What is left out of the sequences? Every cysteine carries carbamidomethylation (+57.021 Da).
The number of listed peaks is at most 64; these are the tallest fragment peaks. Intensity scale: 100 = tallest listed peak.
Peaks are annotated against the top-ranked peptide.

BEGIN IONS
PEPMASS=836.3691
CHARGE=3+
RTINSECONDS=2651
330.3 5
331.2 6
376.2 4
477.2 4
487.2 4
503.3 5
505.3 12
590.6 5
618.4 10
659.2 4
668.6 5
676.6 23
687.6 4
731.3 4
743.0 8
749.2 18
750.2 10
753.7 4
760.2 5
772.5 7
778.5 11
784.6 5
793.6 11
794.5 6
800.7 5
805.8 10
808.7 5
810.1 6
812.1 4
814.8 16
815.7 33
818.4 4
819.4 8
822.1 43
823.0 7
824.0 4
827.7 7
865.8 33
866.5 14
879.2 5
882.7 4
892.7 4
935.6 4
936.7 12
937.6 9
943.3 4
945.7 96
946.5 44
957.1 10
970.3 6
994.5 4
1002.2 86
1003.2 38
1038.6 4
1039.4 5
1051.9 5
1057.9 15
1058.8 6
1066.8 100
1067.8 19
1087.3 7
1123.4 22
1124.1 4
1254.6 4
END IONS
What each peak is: 676.6 (y6), 805.8 (y7 +E), 793.6 (y14++), 822.1 (y15++ +G), 865.8 (y16++ +S), 945.7 (y17++ +C), 1002.2 (y18++ +L), 1066.8 (y19++ +E), 1123.4 (y20++ +I), 749.2 (y20+++), 376.2 (b3 +N[Deamidated]FI), 505.3 (b4 +E), 618.4 (b5 +L), 778.5 (b6 +C), 936.7 (y17-H2O++), 1057.9 (y19-H2O++ or y19-NH3++)
Top candidate: N[Deamidated]FIELCSGNVSTDTYESGNRDK (possible); or NFIELCSGN[Deamidated]VSTDTYESGNRDK (unlikely); or NFIELCSGNVSTDTYESGN[Deamidated]RDK (unlikely)
Precursor neutral mass: 2506.085 Da

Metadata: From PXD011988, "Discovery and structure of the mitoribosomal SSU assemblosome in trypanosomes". The sample was taken from Trypanosoma brucei brucei TREU927. Reduction (TCEP), alkylation (iodoacetamide), Lys-C and trypsin digestion, Sep-Pak tC18 cleanup; LC-MS/MS on LTQ Orbitrap Elite, 120,000 resolution MS1, ion trap fragmentation. The sample: strain: TREU927; material: affinity-purified mitoribosomal small subunit assembly intermediate. The proteins were cleaved with trypsin. Instrument for these spectra: LTQ Orbitrap Elite. Fragments were measured at unit resolution, so match them within 0.5 m/z.